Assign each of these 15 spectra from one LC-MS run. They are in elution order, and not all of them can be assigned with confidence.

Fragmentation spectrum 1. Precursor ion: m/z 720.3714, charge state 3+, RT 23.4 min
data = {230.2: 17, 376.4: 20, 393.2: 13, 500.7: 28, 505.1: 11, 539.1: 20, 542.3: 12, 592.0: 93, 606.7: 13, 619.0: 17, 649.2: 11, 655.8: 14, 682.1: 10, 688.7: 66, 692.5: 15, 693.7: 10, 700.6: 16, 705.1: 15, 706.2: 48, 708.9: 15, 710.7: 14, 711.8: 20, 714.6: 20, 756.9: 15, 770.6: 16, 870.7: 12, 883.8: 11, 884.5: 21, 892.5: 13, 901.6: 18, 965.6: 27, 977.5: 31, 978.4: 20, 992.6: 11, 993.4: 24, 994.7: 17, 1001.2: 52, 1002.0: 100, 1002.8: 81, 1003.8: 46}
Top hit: no peptide assigned

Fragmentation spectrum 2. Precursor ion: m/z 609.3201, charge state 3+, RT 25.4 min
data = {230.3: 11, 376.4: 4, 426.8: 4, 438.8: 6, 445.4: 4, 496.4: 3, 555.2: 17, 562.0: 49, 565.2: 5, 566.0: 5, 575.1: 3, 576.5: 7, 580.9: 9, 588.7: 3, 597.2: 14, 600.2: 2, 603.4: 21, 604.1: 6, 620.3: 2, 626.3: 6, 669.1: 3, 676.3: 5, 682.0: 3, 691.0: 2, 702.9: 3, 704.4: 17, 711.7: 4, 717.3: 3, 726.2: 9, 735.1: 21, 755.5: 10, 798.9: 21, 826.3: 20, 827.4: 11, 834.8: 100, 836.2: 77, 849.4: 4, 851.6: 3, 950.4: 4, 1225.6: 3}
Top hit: unknown

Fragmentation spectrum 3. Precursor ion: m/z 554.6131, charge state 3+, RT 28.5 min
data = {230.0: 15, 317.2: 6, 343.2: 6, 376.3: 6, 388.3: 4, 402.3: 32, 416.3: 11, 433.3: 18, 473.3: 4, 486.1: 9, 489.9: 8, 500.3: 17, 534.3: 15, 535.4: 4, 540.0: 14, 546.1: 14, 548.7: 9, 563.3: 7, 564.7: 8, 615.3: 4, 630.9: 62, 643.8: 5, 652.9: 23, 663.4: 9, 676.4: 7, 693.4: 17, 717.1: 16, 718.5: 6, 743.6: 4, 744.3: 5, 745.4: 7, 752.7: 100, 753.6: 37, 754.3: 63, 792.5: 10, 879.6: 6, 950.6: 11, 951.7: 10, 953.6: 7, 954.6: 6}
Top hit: [TMT6plex]-GDAMIMEETGK[TMT6plex] and a sodium ion in place of a proton (+21.982 Da), position not fixed by the fragments
Match confidence: 90%
Other possibilities: n/a
Peak labels: 376.3 y1+, 433.3 y2+, 534.3 y3+, 663.4 y4+, 630.9 y9++, 402.3 b2+, 500.3 b7++, 564.7 b8++, 615.3 b9++, 643.8 b10++, 548.7 precursor-H2O+++, 535.4 y3+ iso1

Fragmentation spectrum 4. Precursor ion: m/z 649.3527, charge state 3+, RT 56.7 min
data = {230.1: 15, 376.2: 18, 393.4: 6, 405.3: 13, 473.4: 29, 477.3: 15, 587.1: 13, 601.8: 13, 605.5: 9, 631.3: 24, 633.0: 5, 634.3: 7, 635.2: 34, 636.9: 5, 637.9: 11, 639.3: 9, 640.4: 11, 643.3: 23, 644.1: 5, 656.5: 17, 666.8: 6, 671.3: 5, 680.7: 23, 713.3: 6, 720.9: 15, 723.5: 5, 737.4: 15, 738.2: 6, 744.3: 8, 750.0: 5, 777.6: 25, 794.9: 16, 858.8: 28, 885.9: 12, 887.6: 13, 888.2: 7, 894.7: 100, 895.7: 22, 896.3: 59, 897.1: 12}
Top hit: no reliable match

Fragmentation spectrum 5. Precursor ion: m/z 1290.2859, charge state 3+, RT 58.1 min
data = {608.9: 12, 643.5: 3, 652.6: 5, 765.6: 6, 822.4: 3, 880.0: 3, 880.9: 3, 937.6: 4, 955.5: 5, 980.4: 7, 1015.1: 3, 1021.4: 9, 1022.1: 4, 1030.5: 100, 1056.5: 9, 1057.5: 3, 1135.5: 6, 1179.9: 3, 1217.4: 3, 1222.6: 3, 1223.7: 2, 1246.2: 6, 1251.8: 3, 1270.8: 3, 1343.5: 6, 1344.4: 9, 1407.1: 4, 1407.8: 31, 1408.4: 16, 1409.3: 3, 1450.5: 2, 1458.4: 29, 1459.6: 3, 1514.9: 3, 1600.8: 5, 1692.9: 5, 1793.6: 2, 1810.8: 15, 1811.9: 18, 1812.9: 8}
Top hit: [TMT6plex]-K[TMT6plex]SSVDIQSPEGGDNSVPLSSIEQTPNEESS[Phospho]NV
Match confidence: 35%
Other possibilities: [TMT6plex]-K[TMT6plex]SSVDIQSPEGGDNSVPLSSIEQTPNEES[Phospho]SNV, 35%; [TMT6plex]-K[TMT6plex]SSVDIQSPEGGDNSVPLSSIEQT[Phospho]PNEESSNV, 10%
The peaks do not settle the modification site.
Peak labels (best match): 955.5 y8+, 1056.5 y9+, 1600.8 y14+, 1810.8 y16+, 608.9 b7++, 652.6 b8++, 765.6 b10++, 880.0 b13++, 1135.5 b18++, 1343.5 b22++, 1811.9 y17-H3PO4+, 1021.4 b16-H2O++, 1057.5 y9+ iso1, 1812.9 y17-H3PO4+ iso1

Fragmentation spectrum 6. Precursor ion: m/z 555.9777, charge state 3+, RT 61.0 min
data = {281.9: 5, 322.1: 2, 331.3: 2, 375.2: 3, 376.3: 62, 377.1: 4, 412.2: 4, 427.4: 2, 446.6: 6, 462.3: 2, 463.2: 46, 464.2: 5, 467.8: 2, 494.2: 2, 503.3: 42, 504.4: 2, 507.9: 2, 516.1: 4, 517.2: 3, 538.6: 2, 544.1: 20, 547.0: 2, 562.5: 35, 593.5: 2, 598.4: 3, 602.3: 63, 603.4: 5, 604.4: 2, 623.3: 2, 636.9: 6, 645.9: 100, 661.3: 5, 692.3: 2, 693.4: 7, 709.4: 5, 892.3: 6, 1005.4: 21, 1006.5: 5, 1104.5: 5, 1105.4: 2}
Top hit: TFNC[Carbamidomethyl]GIGAALVVSK[TMT6plex]
Match confidence: 99%
Other possibilities: n/a
PTMs: carbamidomethylation on C4 and a TMT 6/10/11-plex tag on K14; Theoretical neutral mass: 1664.9123 Da
Peak labels: 376.3 y1+, 463.2 y2+, 562.5 y3+, 281.9 y3++, 661.3 y4+, 331.3 y4++, 544.1 y9++, 709.4 y12++, 693.4 b6+, 892.3 b9+, 446.6 b9++, 1005.4 b10+, 503.3 b10++, 1104.5 b11+, 602.3 b12++, 645.9 b13++, 636.9 b13-H2O++, 464.2 y2+ iso1, 1006.5 b10+ iso1, 1105.4 b11+ iso1

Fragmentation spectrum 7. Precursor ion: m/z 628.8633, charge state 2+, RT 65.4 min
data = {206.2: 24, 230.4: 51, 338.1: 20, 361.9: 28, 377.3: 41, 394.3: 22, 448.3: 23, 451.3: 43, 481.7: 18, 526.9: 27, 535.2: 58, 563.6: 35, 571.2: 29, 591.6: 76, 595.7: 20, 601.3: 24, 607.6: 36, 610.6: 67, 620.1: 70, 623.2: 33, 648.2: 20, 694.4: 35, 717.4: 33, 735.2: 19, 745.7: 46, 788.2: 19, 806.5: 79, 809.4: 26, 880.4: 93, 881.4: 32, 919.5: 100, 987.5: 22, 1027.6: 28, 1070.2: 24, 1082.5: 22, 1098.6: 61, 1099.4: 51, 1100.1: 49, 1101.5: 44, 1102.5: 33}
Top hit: [TMT6plex]-FASLSALYR
Match confidence: 99%
Other possibilities: n/a
PTMs: a TMT 6/10/11-plex tag on the N-terminus; Theoretical neutral mass: 1255.7128 Da; Termini: one end was not made by the enzyme
Peak labels: 338.1 y2+, 451.3 y3+, 361.9 y6++, 809.4 y7+, 880.4 y8+, 377.3 b1+, 448.3 b2+, 535.2 b3+, 806.5 b6+, 919.5 b7+, 1082.5 b8+, 717.4 b5-H2O+, 620.1 precursor-H2O++, 881.4 y8+ iso1

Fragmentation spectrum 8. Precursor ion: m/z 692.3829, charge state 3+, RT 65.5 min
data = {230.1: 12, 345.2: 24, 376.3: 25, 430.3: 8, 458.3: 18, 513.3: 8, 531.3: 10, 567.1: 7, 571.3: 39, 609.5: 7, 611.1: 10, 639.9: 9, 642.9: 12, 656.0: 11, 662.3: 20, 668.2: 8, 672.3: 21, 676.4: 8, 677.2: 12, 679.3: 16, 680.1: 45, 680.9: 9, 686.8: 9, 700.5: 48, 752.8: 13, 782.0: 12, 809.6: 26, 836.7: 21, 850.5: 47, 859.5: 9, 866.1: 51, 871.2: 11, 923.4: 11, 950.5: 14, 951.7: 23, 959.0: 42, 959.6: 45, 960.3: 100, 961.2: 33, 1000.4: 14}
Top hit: no peptide assigned

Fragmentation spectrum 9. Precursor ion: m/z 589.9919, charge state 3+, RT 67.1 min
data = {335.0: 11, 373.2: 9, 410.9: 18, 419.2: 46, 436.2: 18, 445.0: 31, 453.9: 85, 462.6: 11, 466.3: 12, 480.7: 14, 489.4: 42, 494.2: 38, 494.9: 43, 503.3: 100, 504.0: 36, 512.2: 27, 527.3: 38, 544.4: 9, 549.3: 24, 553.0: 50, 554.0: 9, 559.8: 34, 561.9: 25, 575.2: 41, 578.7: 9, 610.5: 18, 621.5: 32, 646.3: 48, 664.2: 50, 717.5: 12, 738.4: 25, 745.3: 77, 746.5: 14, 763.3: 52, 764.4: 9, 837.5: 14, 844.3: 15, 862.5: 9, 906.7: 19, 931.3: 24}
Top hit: [TMT6plex]-VPTPNVS[Dehydrated]VVDLTC[Carbamidomethyl]R
Match confidence: 85%
Other possibilities: n/a
PTMs: a TMT 6/10/11-plex tag on the N-terminus, dehydration on S7 and carbamidomethylation on C13; Theoretical neutral mass: 1766.9552 Da
Peak labels: 335.0 y2+, 436.2 y3+, 549.3 y4+, 664.2 y5+, 763.3 y6+, 862.5 y7+, 931.3 y8+, 466.3 y8++, 621.5 y11++, 527.3 b3+, 738.4 b5+, 837.5 b6+, 453.9 b7++, 503.3 b8++, 553.0 b9++, 610.5 b10++, 717.5 b12++, 445.0 b7-H2O++, 494.2 b8-H2O++, 764.4 y6+ iso1

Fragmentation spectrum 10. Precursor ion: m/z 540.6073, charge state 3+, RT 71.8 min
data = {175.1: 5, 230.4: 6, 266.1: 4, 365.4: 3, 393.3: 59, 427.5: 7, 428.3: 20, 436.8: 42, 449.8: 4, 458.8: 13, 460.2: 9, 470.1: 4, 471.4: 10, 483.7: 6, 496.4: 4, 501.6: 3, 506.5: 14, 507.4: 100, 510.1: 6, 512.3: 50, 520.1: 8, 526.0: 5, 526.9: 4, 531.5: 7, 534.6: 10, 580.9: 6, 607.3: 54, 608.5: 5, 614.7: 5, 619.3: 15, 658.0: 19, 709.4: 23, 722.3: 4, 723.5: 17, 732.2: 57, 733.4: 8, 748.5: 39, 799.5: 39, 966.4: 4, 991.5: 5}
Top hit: no peptide assigned

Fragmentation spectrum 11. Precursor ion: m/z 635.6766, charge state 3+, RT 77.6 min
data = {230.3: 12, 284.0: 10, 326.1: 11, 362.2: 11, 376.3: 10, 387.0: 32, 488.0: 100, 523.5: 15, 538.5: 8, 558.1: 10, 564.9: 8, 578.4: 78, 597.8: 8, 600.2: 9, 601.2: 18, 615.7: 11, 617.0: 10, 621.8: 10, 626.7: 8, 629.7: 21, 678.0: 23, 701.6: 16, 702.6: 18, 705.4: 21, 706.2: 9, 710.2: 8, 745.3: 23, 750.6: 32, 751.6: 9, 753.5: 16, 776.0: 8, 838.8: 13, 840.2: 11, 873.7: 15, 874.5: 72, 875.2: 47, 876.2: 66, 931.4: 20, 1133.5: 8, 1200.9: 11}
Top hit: [TMT6plex]-GISAFPESDNLFK[TMT6plex] with a sodium ion in place of a proton (+21.982 Da); the site is not settled
Match confidence: 90%
Other possibilities: n/a
Peak labels: 376.3 y1+, 523.5 y2+, 750.6 y4+, 488.0 y6++, 1200.9 y8+, 601.2 y8++, 710.2 y10++, 753.5 y11++, 705.4 b5+, 931.4 b7+, 578.4 b9++, 629.7 precursor-H2O+++, 706.2 b5+ iso1, 751.6 y4+ iso1

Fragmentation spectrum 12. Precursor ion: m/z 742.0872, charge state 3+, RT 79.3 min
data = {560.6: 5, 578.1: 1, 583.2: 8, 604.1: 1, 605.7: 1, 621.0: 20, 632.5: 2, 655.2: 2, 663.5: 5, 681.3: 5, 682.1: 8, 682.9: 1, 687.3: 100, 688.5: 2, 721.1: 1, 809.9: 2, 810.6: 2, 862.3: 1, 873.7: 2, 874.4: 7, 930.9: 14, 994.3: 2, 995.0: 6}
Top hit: [TMT6plex]-K[TMT6plex]FANSLSGVQQQLQAF
Match confidence: 90%
Other possibilities: n/a
PTMs: a TMT 6/10/11-plex tag on the N-terminus and a TMT 6/10/11-plex tag on K1; Theoretical neutral mass: 2223.2417 Da; Termini: one end was not made by the enzyme
Peak labels: 560.6 b6++, 682.1 b9++, 809.9 b11++, 930.9 b13++, 687.3 b15+++

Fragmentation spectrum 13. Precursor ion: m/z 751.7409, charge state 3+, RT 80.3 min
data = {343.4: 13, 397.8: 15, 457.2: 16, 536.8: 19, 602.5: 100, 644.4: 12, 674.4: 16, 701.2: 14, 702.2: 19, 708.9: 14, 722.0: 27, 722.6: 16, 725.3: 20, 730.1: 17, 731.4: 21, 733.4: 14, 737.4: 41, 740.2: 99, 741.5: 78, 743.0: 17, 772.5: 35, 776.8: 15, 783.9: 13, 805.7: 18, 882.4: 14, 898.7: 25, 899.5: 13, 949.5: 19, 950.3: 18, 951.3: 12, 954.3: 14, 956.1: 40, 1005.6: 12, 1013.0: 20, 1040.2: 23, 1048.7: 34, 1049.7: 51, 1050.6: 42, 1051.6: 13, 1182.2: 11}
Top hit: [TMT6plex]-LNPQTGLIDYDQLALTAR + a sodium ion in place of a proton (+21.982 Da) (site open)
Match confidence: 40%
Other possibilities: n/a
Peak labels: 644.4 y6+, 772.5 y7+, 536.8 y9++, 956.1 y17++, 343.4 b1+, 457.2 b2+, 741.5 b11++, 805.7 b12++, 954.3 b15++, 1040.2 b17++, 1048.7 b8-H2O+, 1049.7 b8-NH3+, 1050.6 b8-NH3+ iso1

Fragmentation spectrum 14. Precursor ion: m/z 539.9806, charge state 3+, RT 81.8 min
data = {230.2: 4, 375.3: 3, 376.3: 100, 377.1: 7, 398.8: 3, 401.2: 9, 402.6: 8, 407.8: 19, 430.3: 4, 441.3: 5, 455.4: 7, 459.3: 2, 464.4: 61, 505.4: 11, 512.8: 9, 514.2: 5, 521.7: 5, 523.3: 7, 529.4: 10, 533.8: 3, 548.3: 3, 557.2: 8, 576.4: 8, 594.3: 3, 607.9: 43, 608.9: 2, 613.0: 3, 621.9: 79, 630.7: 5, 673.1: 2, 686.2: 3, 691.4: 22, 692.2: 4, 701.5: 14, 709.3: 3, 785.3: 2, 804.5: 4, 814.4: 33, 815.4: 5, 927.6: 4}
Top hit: [TMT6plex]-EAVGDLLD[Dehydrated]AFK[TMT6plex]
Match confidence: 90%
Other possibilities: n/a
PTMs: a TMT 6/10/11-plex tag on the N-terminus, dehydration on D8 and a TMT 6/10/11-plex tag on K11; Theoretical neutral mass: 1616.9180 Da
Peak labels: 376.3 y1+, 523.3 y2+, 594.3 y3+, 691.4 y4+, 804.5 y5+, 459.3 y6++, 430.3 b2+, 529.4 b3+, 701.5 b5+, 814.4 b6+, 407.8 b6++, 927.6 b7+, 464.4 b7++, 512.8 b8++, 548.3 b9++, 621.9 b10++, 505.4 y2-H2O+, 576.4 y3-H2O+, 377.1 y1+ iso1, 692.2 y4+ iso1, 815.4 b6+ iso1

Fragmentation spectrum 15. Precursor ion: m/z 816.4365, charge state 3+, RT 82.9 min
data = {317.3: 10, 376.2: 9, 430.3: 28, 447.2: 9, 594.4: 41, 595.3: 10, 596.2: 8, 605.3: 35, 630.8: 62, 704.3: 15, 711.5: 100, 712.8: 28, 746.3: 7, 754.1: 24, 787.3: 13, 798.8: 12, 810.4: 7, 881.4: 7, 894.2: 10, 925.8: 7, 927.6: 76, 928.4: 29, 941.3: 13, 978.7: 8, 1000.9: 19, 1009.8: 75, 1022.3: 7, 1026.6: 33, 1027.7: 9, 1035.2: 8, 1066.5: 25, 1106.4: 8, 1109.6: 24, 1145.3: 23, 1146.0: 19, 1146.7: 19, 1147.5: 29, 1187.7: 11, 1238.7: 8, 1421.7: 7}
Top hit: [TMT6plex]-SLPASLVEPDFVMTDFAK[TMT6plex] and a sodium ion in place of a proton (+21.982 Da), position not fixed by the fragments
Match confidence: 90%
Other possibilities: n/a
Peak labels: 376.2 y1+, 447.2 y2+, 594.4 y3+, 941.3 y6+, 1187.7 y8+, 1421.7 y10+, 711.5 y10++, 925.8 y14++, 1009.8 y16++, 1066.5 y17++, 317.3 b1+, 430.3 b2+, 1026.6 b8+, 630.8 b10++, 704.3 b11++, 754.1 b12++, 927.6 b15++, 595.3 y3+ iso1, 1027.7 b8+ iso1

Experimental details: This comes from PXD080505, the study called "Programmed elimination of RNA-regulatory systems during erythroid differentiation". The study's record names Homo sapiens and Mus musculus. Sorted reticulocytes lysed in urea, reduced/alkylated, chloroform-methanol precipitated, Trypsin/LysC digested, TMT labeled, pooled, basic pH reversed-phase fractionated (12 fractions), nanoLC on Accucore C18, Orbitrap Lumos/Ascend with FAIMS in SPS-MS3 mode. Conditions of this sample: material: sorted blood reticulocytes; method: TMT multiplexed, SPS-MS3 with FAIMS; fraction: BPRP fraction 09. Digested with trypsin. Frag. method: CID. The fragment scans are low resolution (about ±0.5 m/z).